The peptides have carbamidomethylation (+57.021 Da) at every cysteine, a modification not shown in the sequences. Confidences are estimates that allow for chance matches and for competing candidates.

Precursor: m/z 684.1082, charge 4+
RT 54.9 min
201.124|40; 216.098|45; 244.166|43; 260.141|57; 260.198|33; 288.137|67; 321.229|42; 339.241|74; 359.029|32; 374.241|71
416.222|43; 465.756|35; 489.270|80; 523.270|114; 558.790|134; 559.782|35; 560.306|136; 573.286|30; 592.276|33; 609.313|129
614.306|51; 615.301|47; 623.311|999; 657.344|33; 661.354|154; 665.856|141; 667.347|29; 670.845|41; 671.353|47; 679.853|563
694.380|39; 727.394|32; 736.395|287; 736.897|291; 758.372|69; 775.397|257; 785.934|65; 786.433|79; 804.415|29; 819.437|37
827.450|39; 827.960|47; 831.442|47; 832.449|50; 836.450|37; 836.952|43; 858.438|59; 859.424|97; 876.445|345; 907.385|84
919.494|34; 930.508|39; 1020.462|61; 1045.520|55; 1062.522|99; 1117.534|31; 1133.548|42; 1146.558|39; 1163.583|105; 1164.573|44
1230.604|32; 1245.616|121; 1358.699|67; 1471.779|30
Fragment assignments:
- 260.198: y2 +LK
- 374.241: y3 +N
- 489.270: y4 +D
- 560.306: y5 +A
- 661.354: y6 +T
- 775.397: y7 +N
- 876.445: y8 +T
- 1062.522: y9 +W
- 1163.583: y10 +T
- 339.241: b3 +KPI
- 694.380: b6 +PEE
- 831.442: b7 +H
- 416.222: b7^2+
- 930.508: b8 +V
- 465.756: b8^2+
- 523.270: b9^2+ +D
- 558.790: b10^2+ +A
- 1245.616: b11 +E
- 623.311: b11^2+
- 1358.699: b12 +I
- 679.853: b12^2+
- 1471.779: b13 +L
- 736.395: b13^2+
- 785.934: b14^2+ +V
- 836.450: b15^2+ +T
- 758.372: y7-NH3
- 858.438: y8-H2O
- 859.424: y8-NH3
- 573.286: y10-H2O^2+
- 321.229: b3-H2O
- 614.306: b11-H2O^2+
- 670.845: b12-H2O^2+
- 727.394: b13-H2O^2+
- 827.450: b15-H2O^2+
- 201.124: internal VT
- 216.098: internal TN
- 260.141: internal TW-CO
- 288.137: internal TW
- 592.276: internal PEEHV
- 671.353: b12-H2O^2+ M+1
- 736.897: b13^2+ M+1
- 786.433: b14^2+ M+1
- 832.449: b7 M+1
- 836.952: b15^2+ M+1
Potential peptides:
1. KPIPEEHVDAEILVTWTNTADNLK - 0.99
Mods: none | Elemental formula: C122H193N31O40 | Calculated mass: 2732.4021 Da | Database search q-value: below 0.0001 | Protein's organism: Gibberella zeae | Residues whose order the peaks leave open: K1-I3, P4-E6, L23-K24

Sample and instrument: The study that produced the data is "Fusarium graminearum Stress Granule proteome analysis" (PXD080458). The origin of the sample is Fusarium graminearum. Conditions of this sample: extract: stress granule-enriched fraction. Digest: trypsin. MS instrument: Q Exactive.